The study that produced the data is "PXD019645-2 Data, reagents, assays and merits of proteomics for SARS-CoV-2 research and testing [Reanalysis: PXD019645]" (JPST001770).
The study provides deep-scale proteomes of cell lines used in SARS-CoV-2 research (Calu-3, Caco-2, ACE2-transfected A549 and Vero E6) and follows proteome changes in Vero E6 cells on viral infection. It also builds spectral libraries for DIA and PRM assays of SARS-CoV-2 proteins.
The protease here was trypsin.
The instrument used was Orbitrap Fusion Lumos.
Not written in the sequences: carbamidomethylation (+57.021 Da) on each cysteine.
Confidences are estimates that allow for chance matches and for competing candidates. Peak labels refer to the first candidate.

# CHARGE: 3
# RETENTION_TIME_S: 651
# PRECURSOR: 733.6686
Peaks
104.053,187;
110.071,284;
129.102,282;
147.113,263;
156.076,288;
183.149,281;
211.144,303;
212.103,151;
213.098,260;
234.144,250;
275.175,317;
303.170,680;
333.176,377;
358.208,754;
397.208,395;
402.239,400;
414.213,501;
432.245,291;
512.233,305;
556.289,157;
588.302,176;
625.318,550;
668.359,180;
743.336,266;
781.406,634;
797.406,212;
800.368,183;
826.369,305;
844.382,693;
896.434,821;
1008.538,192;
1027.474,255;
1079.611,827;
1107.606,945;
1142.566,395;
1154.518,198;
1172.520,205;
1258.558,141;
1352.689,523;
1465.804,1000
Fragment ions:
| m/z | ion |
|---|---|
| 147.11 | y1 +K |
| 234.14 | y2 +S |
| 397.21 | y3 +Y |
| 512.23 | y4 +D |
| 625.32 | y5 +L |
| 781.41 | y7 +GV |
| 896.43 | y8 +D |
| 1027.47 | y9 +M |
| 1258.56 | y12 +SGS |
| 414.21 | b3 +IYH |
| 743.34 | b6 +VDD |
| 844.38 | b7 +T |
| 1172.52 | b11 |
| 129.10 | y1-18 |
| 826.37 | b7-18 |
| 1154.52 | b11-18 |
| 104.05 | imm(M) |
| 110.07 | imm(H) |
Sequence: IYHVDDTPSGSMDGVLDYSK (secure)
Elemental formula: C95H143N23O35S; Calculated monoisotopic mass: 2197.9838 Da; Precursor mass error: +0.1 ppm; Cleavages seen: 12 of 19; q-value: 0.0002; Neutral mass: 2197.984 Da